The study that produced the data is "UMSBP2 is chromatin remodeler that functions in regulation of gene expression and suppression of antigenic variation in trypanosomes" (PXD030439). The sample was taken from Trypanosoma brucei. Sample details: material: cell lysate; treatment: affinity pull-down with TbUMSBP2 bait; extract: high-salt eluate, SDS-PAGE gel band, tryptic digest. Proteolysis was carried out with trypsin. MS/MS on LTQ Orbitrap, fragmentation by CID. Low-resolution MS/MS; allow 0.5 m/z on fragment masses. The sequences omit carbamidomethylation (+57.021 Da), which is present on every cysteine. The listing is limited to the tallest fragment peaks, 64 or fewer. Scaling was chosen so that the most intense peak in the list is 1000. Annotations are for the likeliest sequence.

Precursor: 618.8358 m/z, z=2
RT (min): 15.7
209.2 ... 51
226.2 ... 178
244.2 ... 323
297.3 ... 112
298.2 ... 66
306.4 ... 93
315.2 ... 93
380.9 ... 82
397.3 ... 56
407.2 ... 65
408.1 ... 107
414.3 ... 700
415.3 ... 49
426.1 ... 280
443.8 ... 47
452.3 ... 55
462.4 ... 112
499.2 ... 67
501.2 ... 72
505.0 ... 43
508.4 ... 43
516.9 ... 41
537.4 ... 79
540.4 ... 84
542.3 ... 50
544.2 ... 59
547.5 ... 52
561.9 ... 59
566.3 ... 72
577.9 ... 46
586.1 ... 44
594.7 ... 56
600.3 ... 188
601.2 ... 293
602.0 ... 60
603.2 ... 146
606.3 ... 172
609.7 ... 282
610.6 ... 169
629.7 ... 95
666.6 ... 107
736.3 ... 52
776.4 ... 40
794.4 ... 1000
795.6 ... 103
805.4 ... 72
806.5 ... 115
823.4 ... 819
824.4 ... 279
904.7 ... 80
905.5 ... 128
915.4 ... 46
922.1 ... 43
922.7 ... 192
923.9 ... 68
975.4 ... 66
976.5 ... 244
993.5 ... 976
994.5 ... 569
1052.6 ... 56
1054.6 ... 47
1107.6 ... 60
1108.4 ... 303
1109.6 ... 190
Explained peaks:
244.2: y2+
414.3: y4+
600.3: y6+
794.4: y8+
1108.4: y11+
540.4: b5+
823.4: b8+
993.5: b10+
226.2: y2-H2O+
776.4: y8-H2O+
426.1: b4-NH3+
805.4: b8-H2O+
975.4: b10-H2O+
976.5: b10-NH3+
315.2: y3+ or b3+
905.5: y9-NH3+ or b9-NH3+
609.7: prec-H2O++
795.6: y8+ 13C
824.4: b8+ 13C
994.5: b10+ 13C
1109.6: y11+ 13C
Leading candidate: KGEQPPADVAPK
Match confidence: almost certain
Error: +4.9 ppm | Matched intensity: 67% | Cleavages seen: 6 of 11 | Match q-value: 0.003 | Neutral mass: 1235.657 Da | Order not fixed by the main ion series: G2-Q4, A7-D8, V9-A10, P11-K12